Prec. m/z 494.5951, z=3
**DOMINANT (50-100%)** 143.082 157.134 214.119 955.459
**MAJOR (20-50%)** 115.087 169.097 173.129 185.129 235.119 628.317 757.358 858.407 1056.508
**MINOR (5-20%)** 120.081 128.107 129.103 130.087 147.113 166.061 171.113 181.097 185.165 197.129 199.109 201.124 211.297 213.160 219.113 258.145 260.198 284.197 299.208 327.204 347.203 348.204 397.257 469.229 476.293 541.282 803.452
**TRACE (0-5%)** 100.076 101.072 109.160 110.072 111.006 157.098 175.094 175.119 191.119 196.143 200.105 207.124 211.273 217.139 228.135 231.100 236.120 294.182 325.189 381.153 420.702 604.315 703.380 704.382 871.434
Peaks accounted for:
110.07,imm(H)
115.09,a2
143.08,b2
157.13,internal-AI-CO
171.11,internal-TP-CO
173.13,internal-VT-CO
175.12,y1
181.10,internal-TP-H2O
185.13,internal-AI
185.17,internal-IV-CO
199.11,internal-TP
201.12,internal-VT
213.16,internal-IV
214.12,b3
231.10,internal-TE
284.20,internal-AIV
299.21,a4
327.20,b4
347.20,y3
420.70,y8-H2O++
469.23,y9-H2O++
541.28,y5
628.32,y6
757.36,y7
858.41,y8
955.46,y9
1056.51,y10
Best match: AAAIVTPTESGHTAR
Confidence in the match: confident, 99%
Other candidates: none
PTMs: none; Chemical formula: C62H104N20O22; Share of listed intensity explained: 72%; Bonds covered: 11 of 14; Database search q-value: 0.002; From protein: Pyruvate kinase (pyk, P80885); Residues: 373-387; Organism: Bacillus subtilis; Cleavage: one end was not made by the enzyme; Order not shown by the fragments: G11-H12, T13-A14

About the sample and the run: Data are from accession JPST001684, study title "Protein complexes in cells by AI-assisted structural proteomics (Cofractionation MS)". Origin (species): Bacillus subtilis subsp. subtilis str. 168. Conditions of this sample: strain: 168. Digestion: trypsin. Mass spectrometer used: Q Exactive.